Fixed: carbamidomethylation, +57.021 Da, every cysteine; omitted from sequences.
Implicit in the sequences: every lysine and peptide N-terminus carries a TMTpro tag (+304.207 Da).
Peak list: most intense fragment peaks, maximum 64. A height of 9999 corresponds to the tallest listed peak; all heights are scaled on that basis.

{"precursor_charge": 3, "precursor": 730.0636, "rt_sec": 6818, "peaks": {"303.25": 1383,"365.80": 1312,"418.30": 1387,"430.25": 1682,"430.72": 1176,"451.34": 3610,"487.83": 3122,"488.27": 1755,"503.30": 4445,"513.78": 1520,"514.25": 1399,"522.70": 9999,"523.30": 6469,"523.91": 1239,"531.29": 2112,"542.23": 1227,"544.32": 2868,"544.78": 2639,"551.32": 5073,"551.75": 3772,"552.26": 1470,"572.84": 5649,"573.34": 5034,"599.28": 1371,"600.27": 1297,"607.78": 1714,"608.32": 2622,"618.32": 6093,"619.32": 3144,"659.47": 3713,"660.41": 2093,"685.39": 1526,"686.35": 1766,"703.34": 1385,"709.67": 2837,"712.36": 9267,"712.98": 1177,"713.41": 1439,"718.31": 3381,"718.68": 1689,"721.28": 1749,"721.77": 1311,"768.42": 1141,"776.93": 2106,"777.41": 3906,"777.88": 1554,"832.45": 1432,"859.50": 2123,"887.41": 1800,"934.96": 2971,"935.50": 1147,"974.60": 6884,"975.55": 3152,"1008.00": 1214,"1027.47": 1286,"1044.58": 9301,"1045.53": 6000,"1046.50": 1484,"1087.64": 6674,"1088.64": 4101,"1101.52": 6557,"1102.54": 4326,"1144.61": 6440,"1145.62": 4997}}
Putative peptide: LLQAEDLGPDTLDSLQR
Est. probability: 99%
Precursor mass error: -0.8 ppm; Observed mass: 2187.169 Da; Stretches of unproven order: A4-E5, P9-D10, T11-L12, S14-L15
Matched peaks:
303.25 y2
503.30 y4
618.32 y5
832.45 y7
1044.58 y9
522.70 y9++
1101.52 y10
551.32 y10++
608.32 y11++
418.30 b1
531.29 b2
659.47 b3
859.50 b5
974.60 b6
1087.64 b7
1144.61 b8
572.84 b8++
1008.00 b16++
1027.47 y9-NH3
513.78 y9-H2O++
776.93 b12-H2O++
619.32 y5 13C
660.41 b3 13C
975.55 b6 13C
1045.53 y9 13C
1088.64 b7 13C
1102.54 y10 13C
1145.62 b8 13C

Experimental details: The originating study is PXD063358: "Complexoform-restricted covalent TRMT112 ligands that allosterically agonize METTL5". The sample derives from Homo sapiens. The protease used was trypsin. Precursor fragmentation: CID. The fragment scans are low resolution (about ±0.5 m/z).